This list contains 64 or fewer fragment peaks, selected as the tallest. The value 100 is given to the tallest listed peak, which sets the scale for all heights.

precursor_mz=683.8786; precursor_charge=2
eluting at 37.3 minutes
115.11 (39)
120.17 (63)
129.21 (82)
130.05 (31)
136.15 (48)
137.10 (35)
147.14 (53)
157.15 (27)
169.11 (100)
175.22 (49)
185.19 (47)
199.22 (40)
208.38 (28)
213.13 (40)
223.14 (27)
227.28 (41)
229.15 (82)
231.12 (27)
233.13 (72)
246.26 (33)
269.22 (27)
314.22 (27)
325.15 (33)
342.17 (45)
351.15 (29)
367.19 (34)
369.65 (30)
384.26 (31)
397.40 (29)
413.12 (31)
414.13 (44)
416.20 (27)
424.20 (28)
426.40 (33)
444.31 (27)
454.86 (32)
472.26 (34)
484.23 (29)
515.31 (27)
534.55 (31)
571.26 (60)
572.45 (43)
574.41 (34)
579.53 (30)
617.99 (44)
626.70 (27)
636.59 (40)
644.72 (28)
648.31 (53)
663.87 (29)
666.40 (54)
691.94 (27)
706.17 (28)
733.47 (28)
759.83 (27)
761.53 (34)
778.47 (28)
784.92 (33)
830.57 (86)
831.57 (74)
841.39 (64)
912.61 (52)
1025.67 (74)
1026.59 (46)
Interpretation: NNIIADYFIRK
Confidence in the match: very strong, 99%
Not ruled out: none
PTMs: none; Molecular formula: C63H99N17O17; Monoisotopic mass: 1365.7405 Da; Share of listed intensity explained: 26%; Bond coverage: 6 of 10; Observed mass: 1365.743 Da; Residues whose order the peaks leave open: D6-F8, I9-R10
Explained peaks: {"y1-H2O": 129.21, "b2": 229.15, "y8": 1025.67, "y6": 841.39, "imm. F": 120.17, "y1": 147.14, "y7": 912.61, "imm. Y": 136.15, "y8 isotope": 1026.59, "b3": 342.17, "b3-NH3": 325.15, "a3": 314.22, "y3": 416.20}

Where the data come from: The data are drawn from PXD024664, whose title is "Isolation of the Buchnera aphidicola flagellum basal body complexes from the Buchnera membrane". organism=Buchnera aphidicola str. APS (Acyrthosiphon pisum). Buchnera cells isolated from pea aphids, lysed (lysozyme, EDTA, Triton, DNase), pH 10, 5000g spins, 30,000g pellet in TET buffer; SDS-PAGE bands excised; C18 nanoLC-MS/MS on Orbitrap Fusion, HCD; SEQUEST/Proteome Discoverer. The sample: strain: APS (symbiont of Acyrthosiphon pisum); material: Buchnera cells isolated from pea aphids; host: Acyrthosiphon pisum line LSR1, 4th instar. The sample was digested using trypsin. Instrument for these spectra: Orbitrap Fusion. Fragments were measured at unit resolution, so match them within 0.5 m/z.